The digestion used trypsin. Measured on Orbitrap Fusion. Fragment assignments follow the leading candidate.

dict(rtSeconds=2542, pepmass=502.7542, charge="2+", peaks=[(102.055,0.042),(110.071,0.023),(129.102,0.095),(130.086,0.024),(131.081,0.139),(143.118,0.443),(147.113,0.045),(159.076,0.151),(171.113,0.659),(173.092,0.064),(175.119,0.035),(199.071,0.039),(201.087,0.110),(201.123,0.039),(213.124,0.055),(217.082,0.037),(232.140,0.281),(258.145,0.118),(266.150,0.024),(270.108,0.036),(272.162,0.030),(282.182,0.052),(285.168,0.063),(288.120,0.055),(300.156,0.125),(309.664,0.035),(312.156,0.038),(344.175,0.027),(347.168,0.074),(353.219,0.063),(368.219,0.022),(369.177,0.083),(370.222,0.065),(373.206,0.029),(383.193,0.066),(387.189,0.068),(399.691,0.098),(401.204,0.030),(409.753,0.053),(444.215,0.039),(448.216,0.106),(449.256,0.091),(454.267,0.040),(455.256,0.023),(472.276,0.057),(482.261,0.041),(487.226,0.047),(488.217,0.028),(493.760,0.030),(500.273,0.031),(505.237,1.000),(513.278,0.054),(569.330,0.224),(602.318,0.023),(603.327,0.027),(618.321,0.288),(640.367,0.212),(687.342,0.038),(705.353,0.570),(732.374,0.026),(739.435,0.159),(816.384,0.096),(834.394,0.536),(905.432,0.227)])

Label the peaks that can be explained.
102.055 = immonium E; 131.081 = internal-GT-CO; 143.118 = a2; 159.076 = internal-GT; 171.113 = b2; 173.092 = internal-AE-CO; 175.119 = y1; 199.071 = internal-ES-H2O; 201.087 = internal-AE; 201.123 = internal-SL; 217.082 = internal-ES; 232.140 = y2; 258.145 = internal-SLG; 270.108 = internal-AES-H2O; 272.162 = a3; 288.120 = internal-AES; 300.156 = b3; 309.664 = y6 2+; 344.175 = y7-H2O 2+; 347.168 = y3; 369.177 = b4-H2O; 387.189 = b4; 401.204 = internal-AESL; 444.215 = y9-H2O 2+; 448.216 = y4; 472.276 = a5; 482.261 = b5-H2O; 487.226 = y5-H2O; 500.273 = b5; 505.237 = y5; 618.321 = y6; 687.342 = y7-H2O; 705.353 = y7; 816.384 = y8-H2O; 834.394 = y8; 905.432 = y9

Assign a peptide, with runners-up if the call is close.
VAESLGTDGR, firm, 99%

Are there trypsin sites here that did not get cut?
There are none.

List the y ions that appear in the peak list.
y1, y2, y3, y4, y5, y6, y7, y8 and y9.

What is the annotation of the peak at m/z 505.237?
The m/z 505.237 peak is y5, meaning the last 5 residues (GTDGR), charge 1+.